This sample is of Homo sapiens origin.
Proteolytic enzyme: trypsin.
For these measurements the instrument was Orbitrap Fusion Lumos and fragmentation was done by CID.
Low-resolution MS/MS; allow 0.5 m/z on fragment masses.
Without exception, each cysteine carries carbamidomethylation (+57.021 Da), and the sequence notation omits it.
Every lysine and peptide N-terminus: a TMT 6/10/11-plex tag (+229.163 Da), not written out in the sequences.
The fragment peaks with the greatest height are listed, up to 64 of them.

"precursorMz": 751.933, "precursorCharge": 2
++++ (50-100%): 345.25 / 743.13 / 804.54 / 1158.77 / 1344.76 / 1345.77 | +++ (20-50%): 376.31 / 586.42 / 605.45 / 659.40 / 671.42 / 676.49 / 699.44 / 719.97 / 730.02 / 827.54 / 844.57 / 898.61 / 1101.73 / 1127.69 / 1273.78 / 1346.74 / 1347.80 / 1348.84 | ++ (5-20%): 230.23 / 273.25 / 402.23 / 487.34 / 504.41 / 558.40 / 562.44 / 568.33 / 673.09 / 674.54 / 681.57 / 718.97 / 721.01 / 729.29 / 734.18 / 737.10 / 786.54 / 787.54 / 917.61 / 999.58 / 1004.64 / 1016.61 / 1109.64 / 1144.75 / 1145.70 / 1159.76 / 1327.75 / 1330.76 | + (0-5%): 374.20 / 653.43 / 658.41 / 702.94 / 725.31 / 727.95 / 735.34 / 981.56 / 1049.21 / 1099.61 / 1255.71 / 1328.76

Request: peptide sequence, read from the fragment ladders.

Precursor m/z = 751.933, charge = 2+, neutral mass = 1501.851 Da.

Series: y; read from: C-terminus; start: water plus a proton (19.018):
y1 376.31: +357.29 = K(+229.16)
y2 504.41: +128.10 = Q
y3 605.45: +101.04 = T
y4 676.49: +71.04 = A
y5 804.54: +128.05 = Q
y6 917.61: +113.07 = L/I
y7 1004.64: +87.03 = S
y8 1101.73: +97.09 = P
y9 1158.77: +57.04 = G
Last y -> MH+ (whole peptide): 344.09 = D with the terminal +229.16

Here is the b series, read from the N-terminus and starting from a proton (1.007):
b1 345.25: +344.24 = D with the terminal +229.16
b2 402.23: +56.98 = G
b4 586.42: +184.19 = tentatively A + L/I, or P + S, order unknown
b5 699.44: +113.02 = L/I
b6 827.54: +128.10 = Q
b7 898.61: +71.07 = A
b8 999.58: +100.97 = T
b9 1127.69: +128.11 = Q
Whole peptide (MH+, less water) minus the last b ion: 357.16 = K(+229.16)

The sequence assigned to this spectrum is DGPSIQATQK, and its computed mass is 1501.851 Da. The mass differences alone cannot distinguish L from I.

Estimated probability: 99%
Peak identities:
* 345.25 = b1
* 374.20 = a2
* 376.31 = y1
* 402.23 = b2
* 487.34 = y2-NH3
* 504.41 = y2
* 558.40 = a4
* 568.33 = b4-H2O
* 586.42 = b4
* 605.45 = y3
* 658.41 = y4-H2O
* 671.42 = a5
* 676.49 = y4
* 681.57 = b5-H2O
* 699.44 = b5
* 743.13 = p-H2O^2
* 786.54 = y5-H2O
* 787.54 = y5-NH3
* 804.54 = y5
* 827.54 = b6
* 898.61 = b7
* 917.61 = y6
* 981.56 = b8-H2O
* 999.58 = b8
* 1004.64 = y7
* 1099.61 = a9
* 1101.73 = y8
* 1109.64 = b9-H2O
* 1127.69 = b9
* 1158.77 = y9
* 1159.76 = y9 M+1